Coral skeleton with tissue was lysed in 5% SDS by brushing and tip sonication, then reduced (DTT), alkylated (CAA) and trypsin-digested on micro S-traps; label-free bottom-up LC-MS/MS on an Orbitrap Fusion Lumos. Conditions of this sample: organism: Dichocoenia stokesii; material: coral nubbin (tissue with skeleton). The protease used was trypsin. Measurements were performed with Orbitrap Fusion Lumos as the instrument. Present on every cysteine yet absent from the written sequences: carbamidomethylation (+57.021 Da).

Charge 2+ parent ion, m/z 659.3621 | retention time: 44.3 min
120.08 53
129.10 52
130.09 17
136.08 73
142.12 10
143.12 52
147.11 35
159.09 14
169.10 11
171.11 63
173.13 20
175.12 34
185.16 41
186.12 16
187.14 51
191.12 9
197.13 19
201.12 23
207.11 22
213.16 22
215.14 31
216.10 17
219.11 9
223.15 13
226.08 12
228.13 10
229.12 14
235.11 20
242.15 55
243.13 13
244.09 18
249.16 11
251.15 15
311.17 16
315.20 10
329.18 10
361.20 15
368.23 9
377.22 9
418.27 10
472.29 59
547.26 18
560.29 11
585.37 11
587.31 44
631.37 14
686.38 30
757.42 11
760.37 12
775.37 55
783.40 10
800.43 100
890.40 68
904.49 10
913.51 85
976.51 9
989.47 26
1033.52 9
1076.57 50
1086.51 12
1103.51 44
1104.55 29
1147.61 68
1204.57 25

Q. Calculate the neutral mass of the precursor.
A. Evaluating 2 × (m/z − 1.00728) gives 1316.710 Da.

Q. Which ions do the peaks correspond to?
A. 175.12 is y1, 472.29 is y4, 587.31 is y5, 686.38 is y6, 800.43 is y7, 913.51 is y8, 1076.57 is y9, 1147.61 is y10, 171.11 is b2, 242.15 is b3, 368.23 is y3-NH3, 783.40 is y7-NH3, 143.12 is a2, 207.11 is int. AY-CO, 228.13 is int. LN, 235.11 is int. AY, 136.08 is immonium Y

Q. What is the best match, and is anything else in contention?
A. {"AVAYLNVDSPIR": "99%"}

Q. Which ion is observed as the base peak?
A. The peak at m/z 800.43 is y7: the last 7 residues (NVDSPIR), charge 1+.

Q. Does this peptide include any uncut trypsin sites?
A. Zero missed sites.

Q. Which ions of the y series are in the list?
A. y1, y4, y5, y6, y7, y8, y9 and y10.